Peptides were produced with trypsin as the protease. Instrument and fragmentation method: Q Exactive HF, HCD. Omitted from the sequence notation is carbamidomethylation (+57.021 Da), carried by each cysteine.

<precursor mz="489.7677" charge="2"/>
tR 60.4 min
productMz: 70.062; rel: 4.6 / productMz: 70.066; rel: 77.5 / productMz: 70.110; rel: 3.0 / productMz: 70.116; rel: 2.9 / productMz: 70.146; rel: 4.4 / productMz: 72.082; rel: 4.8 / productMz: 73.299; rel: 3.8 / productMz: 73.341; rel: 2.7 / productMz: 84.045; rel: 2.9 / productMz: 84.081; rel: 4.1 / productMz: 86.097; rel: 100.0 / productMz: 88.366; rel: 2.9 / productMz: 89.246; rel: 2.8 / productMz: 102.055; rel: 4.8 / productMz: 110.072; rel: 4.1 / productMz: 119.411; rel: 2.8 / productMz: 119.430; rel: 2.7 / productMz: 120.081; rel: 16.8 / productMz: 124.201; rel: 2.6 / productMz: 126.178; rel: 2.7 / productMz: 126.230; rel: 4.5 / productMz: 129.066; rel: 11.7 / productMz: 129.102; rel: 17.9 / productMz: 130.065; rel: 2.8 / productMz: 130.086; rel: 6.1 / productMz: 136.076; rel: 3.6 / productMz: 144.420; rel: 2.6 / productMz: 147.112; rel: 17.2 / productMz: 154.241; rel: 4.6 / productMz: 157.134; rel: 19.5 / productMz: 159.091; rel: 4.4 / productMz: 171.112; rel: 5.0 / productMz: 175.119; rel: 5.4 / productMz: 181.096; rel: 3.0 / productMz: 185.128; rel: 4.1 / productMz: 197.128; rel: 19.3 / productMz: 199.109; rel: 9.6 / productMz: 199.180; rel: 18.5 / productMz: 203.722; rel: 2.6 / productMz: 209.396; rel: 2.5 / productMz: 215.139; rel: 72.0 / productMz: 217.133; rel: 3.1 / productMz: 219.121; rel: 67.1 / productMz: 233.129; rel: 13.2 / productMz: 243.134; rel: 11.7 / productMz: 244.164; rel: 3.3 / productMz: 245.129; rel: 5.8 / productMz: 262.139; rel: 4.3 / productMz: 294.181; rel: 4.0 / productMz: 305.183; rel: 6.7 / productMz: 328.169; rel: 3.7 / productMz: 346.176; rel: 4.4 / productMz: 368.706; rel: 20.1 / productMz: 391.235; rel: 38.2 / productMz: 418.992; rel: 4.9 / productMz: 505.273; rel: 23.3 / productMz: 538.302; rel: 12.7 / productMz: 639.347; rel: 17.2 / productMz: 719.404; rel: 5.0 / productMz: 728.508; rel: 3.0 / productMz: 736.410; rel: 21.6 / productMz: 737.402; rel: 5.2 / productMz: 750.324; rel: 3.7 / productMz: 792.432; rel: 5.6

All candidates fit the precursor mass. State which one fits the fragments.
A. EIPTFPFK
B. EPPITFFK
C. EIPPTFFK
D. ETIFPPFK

A, EIPTFPFK. A count of matched b and y ions gives 8 for A, 2 for B, 6 for C and 3 for D.

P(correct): 0.99
What each peak is: imm P = 70.066 | imm E-H2O = 84.045 | imm K-NH3 = 84.081 | imm L/I = 86.097 | a1 = 102.055 | imm F = 120.081 | y1-H2O = 129.102 | y1-NH3 = 130.086 | y1 = 147.112 | int. PT-CO = 171.112 | int. PT-H2O = 181.096 | int. PT = 199.109 | a2 = 215.139 | int. FP-CO = 217.133 | b2 = 243.134 | int. FP = 245.129 | y2 = 294.181 | int. PTF = 346.176 | y6^2+ = 368.706 | y3 = 391.235 | y4 = 538.302 | y5 = 639.347 | y6 = 736.410